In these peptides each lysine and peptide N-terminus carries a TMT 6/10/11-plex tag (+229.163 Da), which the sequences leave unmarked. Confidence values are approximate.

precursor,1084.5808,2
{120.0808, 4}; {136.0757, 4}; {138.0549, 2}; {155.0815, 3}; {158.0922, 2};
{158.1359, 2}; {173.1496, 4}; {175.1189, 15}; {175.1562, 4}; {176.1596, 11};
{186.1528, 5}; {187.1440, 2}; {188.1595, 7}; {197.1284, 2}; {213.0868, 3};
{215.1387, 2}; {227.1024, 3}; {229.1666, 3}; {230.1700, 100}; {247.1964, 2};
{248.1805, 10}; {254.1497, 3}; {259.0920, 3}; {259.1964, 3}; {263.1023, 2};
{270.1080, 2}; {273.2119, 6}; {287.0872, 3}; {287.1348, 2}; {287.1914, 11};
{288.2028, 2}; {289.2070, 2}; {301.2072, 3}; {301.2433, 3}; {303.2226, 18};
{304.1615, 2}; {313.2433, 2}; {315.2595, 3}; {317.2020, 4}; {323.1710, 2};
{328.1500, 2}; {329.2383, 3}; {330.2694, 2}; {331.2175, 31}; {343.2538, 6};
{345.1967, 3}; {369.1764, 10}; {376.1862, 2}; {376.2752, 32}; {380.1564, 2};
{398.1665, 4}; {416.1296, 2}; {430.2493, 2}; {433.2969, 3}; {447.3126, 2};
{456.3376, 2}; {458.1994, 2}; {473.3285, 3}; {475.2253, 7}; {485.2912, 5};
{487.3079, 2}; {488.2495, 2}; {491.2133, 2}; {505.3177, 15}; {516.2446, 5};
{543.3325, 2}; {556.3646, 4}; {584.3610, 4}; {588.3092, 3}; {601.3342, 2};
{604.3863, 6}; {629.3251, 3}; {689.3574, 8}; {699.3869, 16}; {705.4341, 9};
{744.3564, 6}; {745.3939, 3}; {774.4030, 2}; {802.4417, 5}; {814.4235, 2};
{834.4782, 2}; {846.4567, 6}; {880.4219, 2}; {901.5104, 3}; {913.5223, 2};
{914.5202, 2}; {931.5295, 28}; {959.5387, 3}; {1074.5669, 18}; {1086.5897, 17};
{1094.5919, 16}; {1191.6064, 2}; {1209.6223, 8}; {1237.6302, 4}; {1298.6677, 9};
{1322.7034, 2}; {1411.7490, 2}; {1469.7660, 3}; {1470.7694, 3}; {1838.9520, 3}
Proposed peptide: TPGVDFLDYPETVEK
Conf.: secure
Modified residues: only the fixed ones
Molecular formula: C94[13C]8H156N18[15N]2O31
Mass error: +0.7 ppm
Bond coverage: 13 of 14
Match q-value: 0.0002
Observed mass: 2167.147 Da
Order not shown by the fragments: P2-G3
Peak identities: imm(F) = 120.0808 | imm(Y) = 136.0757 | cleaved tag = 230.1700 | int PGV = 254.1497 | a1 = 303.2226 | int PET = 328.1500 | b1 = 331.2175 | int PGVD = 369.1764 | int DFL = 376.1862 | y1 = 376.2752 | b3 = 485.2912 | y2-H2O = 487.3079 | int DFLD = 491.2133 | y2 = 505.3177 | int PGVDF = 516.2446 | a4 = 556.3646 | b4 = 584.3610 | y3 = 604.3863 | int PGVDFL = 629.3251 | b5 = 699.3869 | y4 = 705.4341 | y5 = 834.4782 | b6 = 846.4567 | y6-H2O = 913.5223 | y6-H2O isotope = 914.5202 | y6 = 931.5295 | b7 = 959.5387 | b8 = 1074.5669 | y7 = 1094.5919 | y8-H2O = 1191.6064 | y8 = 1209.6223 | b9 = 1237.6302 | y9 = 1322.7034 | y10 = 1469.7660 | y10 isotope = 1470.7694

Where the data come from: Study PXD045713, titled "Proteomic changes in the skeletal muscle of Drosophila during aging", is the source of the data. The sample comes from Drosophila melanogaster. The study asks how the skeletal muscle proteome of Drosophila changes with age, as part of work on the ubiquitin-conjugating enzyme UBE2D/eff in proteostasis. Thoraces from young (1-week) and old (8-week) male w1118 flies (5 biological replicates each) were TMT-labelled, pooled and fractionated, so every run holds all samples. Sample details: run type: fraction series; strain: w1118; material: thorax (skeletal muscle), male; mixed conditions: age 1 week and 8 weeks; fraction: 11. The peptides result from digestion with trypsin. Peptides were fragmented with HCD and the spectra were recorded on Orbitrap Fusion.